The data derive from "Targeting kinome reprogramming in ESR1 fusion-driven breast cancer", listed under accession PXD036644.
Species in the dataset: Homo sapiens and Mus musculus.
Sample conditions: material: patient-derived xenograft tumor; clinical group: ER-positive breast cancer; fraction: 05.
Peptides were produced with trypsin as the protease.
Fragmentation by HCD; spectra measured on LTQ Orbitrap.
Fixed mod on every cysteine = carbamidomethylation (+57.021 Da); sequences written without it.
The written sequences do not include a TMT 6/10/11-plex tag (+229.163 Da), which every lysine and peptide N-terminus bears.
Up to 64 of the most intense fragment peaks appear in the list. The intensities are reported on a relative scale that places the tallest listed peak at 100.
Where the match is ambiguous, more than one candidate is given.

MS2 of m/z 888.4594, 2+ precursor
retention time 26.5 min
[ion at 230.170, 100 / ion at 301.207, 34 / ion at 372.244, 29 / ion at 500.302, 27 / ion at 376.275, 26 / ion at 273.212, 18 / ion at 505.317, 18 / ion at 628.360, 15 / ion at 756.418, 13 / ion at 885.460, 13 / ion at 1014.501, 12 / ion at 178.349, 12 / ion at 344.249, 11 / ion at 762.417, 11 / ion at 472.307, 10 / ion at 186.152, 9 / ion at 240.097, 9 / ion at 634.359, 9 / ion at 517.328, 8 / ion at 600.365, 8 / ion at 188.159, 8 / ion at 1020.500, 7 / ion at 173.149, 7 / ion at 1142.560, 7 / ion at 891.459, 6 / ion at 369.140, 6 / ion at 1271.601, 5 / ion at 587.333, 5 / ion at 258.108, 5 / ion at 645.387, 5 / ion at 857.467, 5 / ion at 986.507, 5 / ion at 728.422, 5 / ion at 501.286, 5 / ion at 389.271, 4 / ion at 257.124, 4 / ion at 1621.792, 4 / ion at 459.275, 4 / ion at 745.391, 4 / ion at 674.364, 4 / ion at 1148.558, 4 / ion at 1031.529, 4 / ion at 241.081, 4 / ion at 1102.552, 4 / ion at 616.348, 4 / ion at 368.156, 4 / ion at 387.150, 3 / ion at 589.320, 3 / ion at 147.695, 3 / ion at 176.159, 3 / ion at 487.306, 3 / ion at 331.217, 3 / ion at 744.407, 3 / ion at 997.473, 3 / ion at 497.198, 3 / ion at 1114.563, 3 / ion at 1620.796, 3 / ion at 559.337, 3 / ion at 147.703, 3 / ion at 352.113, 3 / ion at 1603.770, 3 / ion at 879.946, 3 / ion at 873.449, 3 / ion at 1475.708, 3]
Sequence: AAQQQEEQEEK
Conf.: 99%
Formula: C68[13C]8H124N18[15N]2O28; Theoretical neutral mass: 1774.9103 Da; Intensity explained: 79%; Cleavages seen: 10 of 10; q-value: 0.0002; Species: Homo sapiens; Precursor neutral mass: 1774.904 Da; Residues whose order the peaks leave open: none
Annotation: 230.170 tag ion, 240.097 internal-QE-H2O, 257.124 internal-QQ, 258.108 internal-QE, 273.212 a1+, 301.207 b1+, 344.249 a2+, 369.140 internal-QEE-H2O, 372.244 b2+, 376.275 y1+, 387.150 internal-QEE, 472.307 a3+, 487.306 y2-H2O+, 500.302 b3+, 505.317 y2+, 600.365 a4+, 616.348 y3-H2O+, 628.360 b4+, 634.359 y3+, 728.422 a5+, 744.407 y4-H2O+, 745.391 y4-NH3+, 756.418 b5+, 762.417 y4+, 857.467 a6+, 873.449 y5-H2O+, 879.946 precursor-NH3++, 885.460 b6+, 891.459 y5+, 986.507 a7+, 997.473 b7-NH3+, 1014.501 b7+, 1020.500 y6+, 1114.563 a8+, 1142.560 b8+, 1148.558 y7+, 1271.601 b9+, 1475.708 y10+